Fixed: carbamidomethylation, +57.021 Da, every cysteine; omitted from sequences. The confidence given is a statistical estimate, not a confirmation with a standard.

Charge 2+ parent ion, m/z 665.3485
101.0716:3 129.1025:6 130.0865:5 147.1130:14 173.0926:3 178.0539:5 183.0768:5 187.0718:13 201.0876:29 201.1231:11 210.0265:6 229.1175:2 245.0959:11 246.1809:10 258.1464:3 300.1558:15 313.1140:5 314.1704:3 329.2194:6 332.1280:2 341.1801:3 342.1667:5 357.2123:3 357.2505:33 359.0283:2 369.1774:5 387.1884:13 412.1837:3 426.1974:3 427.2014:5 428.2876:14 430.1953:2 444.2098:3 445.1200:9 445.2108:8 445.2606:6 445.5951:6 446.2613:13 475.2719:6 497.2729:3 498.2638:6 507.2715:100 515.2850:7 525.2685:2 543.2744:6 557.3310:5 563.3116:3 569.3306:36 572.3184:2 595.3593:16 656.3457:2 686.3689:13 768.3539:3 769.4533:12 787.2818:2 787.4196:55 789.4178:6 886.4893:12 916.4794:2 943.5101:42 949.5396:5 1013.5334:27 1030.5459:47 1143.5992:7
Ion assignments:
| m/z | ion |
|---|---|
| 129.1025 | y(1)-H2O |
| 130.0865 | y(1)-NH3 |
| 147.1130 | y(1) |
| 173.0926 | EA-CO internal |
| 183.0768 | EA-H2O internal |
| 187.0718 | b(2) |
| 201.0876 | EA internal |
| 201.1231 | LS internal |
| 229.1175 | DL internal |
| 258.1464 | LSG internal |
| 300.1558 | b(3) |
| 357.2123 | LSGV internal |
| 357.2505 | y(3) |
| 369.1774 | b(4)-H2O |
| 387.1884 | b(4) |
| 426.1974 | b(5)-H2O |
| 428.2876 | y(4) |
| 444.2098 | b(5) |
| 515.2850 | a(6) |
| 525.2685 | b(6)-H2O |
| 543.2744 | b(6) |
| 557.3310 | y(5) |
| 563.3116 | y(11)-H2O++ |
| 572.3184 | y(11)++ |
| 656.3457 | prec-H2O++ |
| 686.3689 | y(6) |
| 787.4196 | y(7) |
| 886.4893 | y(8) |
| 943.5101 | y(9) |
| 1030.5459 | y(10) |
Putative peptide: ADLSGVTEEAPLK - very strong, 99%
PTMs: none | Formula: C57H96N14O22 | Monoisotopic mass: 1328.6824 Da | Intensity explained: 52% | Bond coverage: 10 of 12 | From protein: Alpha-1-antitrypsin (SERPINA1, P01009) | Neutral mass: 1328.682 Da | Peptide ends: one end was not made by the enzyme

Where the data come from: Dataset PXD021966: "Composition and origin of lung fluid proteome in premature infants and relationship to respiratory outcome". The analysed material came from Homo sapiens. The sample: material: tracheal aspirate; clinical group: intubated premature infant with lung injury. Proteolytic enzyme: trypsin. For these measurements the instrument was Q Exactive and fragmentation was done by HCD.